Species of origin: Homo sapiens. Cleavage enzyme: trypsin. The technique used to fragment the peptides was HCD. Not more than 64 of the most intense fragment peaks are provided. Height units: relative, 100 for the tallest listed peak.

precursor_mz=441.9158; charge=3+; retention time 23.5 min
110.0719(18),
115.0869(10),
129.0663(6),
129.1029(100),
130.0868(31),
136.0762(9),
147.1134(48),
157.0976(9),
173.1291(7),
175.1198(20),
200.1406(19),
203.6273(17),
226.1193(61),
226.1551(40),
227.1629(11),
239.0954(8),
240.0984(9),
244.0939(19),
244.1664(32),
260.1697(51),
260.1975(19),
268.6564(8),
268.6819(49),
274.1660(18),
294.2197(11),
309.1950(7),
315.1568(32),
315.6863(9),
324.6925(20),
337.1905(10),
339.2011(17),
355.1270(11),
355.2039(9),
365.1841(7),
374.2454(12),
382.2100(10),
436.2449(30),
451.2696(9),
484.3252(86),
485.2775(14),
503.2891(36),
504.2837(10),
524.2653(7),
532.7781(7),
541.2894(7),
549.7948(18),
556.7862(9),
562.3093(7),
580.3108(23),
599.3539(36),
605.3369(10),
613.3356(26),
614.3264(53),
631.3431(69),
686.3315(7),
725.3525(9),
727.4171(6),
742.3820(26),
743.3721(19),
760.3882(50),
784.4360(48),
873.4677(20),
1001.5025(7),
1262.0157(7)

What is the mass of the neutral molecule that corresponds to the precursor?
1322.726 Da, obtained as 3 × (m/z − 1.00728).

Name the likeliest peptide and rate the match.
PKPQLEQENIK
Probability correct: 0.99

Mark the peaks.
{"129.10": "y_1-H2O+", "130.09": "y_1-NH3+", "147.11": "y_1+", "226.12": "PQ internal", "226.16": "b_2+", "244.09": "EN internal", "260.20": "y_2+", "274.17": "b_5-NH3++", "339.20": "PQL internal", "374.25": "y_3+", "436.24": "precursor-NH3+++", "451.27": "b_4+", "485.28": "y_4-H2O+", "503.29": "y_4+", "524.27": "b_9-NH3++", "532.78": "b_9++", "541.29": "y_9-NH3++", "549.79": "y_9++", "580.31": "b_10-H2O++", "605.34": "y_10-NH3++", "613.34": "y_5-H2O+", "614.33": "y_5-NH3+", "631.34": "y_5+", "725.35": "PQLEQE internal", "742.38": "y_6-H2O+", "760.39": "y_6+", "873.47": "y_7+"}

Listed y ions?
y1, y2, y3, y4, y5, y6, y7 and y9.

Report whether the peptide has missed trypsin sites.
The peptide contains none.

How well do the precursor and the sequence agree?
Since the calculated m/z is 441.9137, the error works out to +4.6 ppm.

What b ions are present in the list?
b2, b4 and b9.